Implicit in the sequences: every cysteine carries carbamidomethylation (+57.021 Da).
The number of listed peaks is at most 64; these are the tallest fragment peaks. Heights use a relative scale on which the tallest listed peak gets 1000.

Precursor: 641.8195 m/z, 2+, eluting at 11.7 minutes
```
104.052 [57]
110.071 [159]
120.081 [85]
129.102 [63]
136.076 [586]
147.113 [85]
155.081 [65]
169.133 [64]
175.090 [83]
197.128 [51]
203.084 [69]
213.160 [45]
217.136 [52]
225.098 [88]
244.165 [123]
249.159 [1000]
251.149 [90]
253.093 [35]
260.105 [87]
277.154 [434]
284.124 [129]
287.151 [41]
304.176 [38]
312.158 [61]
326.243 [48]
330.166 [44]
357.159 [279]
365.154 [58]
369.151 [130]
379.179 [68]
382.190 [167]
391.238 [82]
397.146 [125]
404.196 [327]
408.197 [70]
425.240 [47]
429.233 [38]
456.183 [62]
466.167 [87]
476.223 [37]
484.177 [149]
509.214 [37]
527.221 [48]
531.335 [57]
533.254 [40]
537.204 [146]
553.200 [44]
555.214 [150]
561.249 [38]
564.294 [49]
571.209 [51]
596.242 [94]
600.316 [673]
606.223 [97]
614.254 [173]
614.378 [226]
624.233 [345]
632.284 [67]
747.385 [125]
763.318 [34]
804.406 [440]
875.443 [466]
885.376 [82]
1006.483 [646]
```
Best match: YIMAGFPVCPK (99%)
Modifications: only the fixed ones
Chemical formula: C60H91N13O14S2
Calculated monoisotopic mass: 1281.6250 Da
Precursor error: -0.4 ppm
Explained intensity: 61%
Backbone bonds with an ion: 8 of 10
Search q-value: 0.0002
Neutral mass: 1281.624 Da
Ions assigned: 104.052 is immonium M; 120.081 is immonium F; 129.102 is y1-H2O; 136.076 is immonium Y; 147.113 is y1; 169.133 is PV-CO internal; 175.090 is MA-CO internal; 197.128 is PV internal; 203.084 is MA internal; 244.165 is y2; 249.159 is a2; 260.105 is VC internal; 277.154 is b2; 357.159 is PVC internal; 404.196 is y3; 408.197 is b3; 600.316 is y5; 747.385 is y6; 804.406 is y7; 875.443 is y8; 1006.483 is y9

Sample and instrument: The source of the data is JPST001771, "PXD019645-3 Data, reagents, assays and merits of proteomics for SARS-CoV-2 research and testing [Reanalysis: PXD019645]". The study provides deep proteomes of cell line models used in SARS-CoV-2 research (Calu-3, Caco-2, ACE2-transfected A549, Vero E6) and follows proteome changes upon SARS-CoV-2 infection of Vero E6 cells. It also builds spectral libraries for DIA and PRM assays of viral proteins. Sample conditions: material: cells. Enzyme used for proteolysis: trypsin. These spectra were measured on Orbitrap Fusion Lumos.